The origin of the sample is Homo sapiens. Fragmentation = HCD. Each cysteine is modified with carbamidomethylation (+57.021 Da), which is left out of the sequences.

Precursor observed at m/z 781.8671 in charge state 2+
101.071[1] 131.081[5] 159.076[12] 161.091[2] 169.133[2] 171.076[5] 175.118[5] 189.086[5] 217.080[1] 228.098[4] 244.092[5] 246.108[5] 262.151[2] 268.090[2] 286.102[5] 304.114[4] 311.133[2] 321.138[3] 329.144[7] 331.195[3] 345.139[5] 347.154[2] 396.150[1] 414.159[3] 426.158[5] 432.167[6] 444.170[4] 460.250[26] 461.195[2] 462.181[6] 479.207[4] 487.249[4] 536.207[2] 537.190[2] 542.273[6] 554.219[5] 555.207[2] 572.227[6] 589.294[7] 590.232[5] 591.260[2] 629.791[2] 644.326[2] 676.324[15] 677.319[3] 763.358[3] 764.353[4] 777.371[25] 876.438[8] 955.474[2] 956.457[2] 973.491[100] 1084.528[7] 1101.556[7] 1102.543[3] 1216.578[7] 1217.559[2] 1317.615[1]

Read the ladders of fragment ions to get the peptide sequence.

Neutral mass 1561.720 Da (precursor m/z 781.8671, 2+).

With water plus a proton (19.018) as the starting point, the y ladder from the C-terminus reads:
y1 175.118: +156.100 = R
y2 262.151: +87.033 = S
y4 460.250: +198.099 = a gap consistent with P + T
y5 589.294: +129.044 = E
y6 676.324: +87.030 = S
y7 777.371: +101.047 = T
y8 876.438: +99.067 = V
y9 973.491: +97.053 = P
y10 1101.556: +128.065 = Q
y11 1216.578: +115.022 = D
y12 1317.615: +101.037 = T
How far from the last y ion to MH+? 245.11 = residues not identified by this step

b ladder, starting at 1.007 for a proton, read from the N-terminus:
b2 159.076: +158.069 = a gap consistent with A + S, or G + T
b3 246.108: +87.032 = S
b4 347.154: +101.046 = T
b5 462.181: +115.027 = D

Partial sequence: <gap 158.069>STDQPVTSE<gap 198.099>SR.

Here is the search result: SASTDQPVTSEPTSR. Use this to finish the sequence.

The gap of 158.069 is SA, calculated 158.069.
The gap of 198.099 is PT, calculated 198.100.
The whole peptide comes to 1561.722 Da, against 1561.720 measured.

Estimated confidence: 0.99
Labelled peaks:
m/z 101.071: Q immonium
m/z 131.081: a2
m/z 159.076: b2
m/z 161.091: internal ST-CO
m/z 171.076: internal ST-H2O
m/z 175.118: y1
m/z 189.086: internal ST
m/z 217.080: internal TD
m/z 228.098: b3-H2O
m/z 244.092: internal DQ
m/z 246.108: b3
m/z 262.151: y2
m/z 286.102: internal STD-H2O
m/z 304.114: internal STD
m/z 329.144: b4-H2O
m/z 345.139: internal TDQ
m/z 347.154: b4
m/z 432.167: internal STDQ
m/z 444.170: b5-H2O
m/z 460.250: y4
m/z 462.181: b5
m/z 487.249: y9++
m/z 542.273: y10-H2O++
m/z 572.227: b6-H2O
m/z 589.294: y5
m/z 676.324: y6
m/z 777.371: y7
m/z 876.438: y8
m/z 955.474: y9-H2O
m/z 956.457: y9-NH3
m/z 973.491: y9
m/z 1084.528: y10-NH3
m/z 1101.556: y10
m/z 1216.578: y11
m/z 1317.615: y12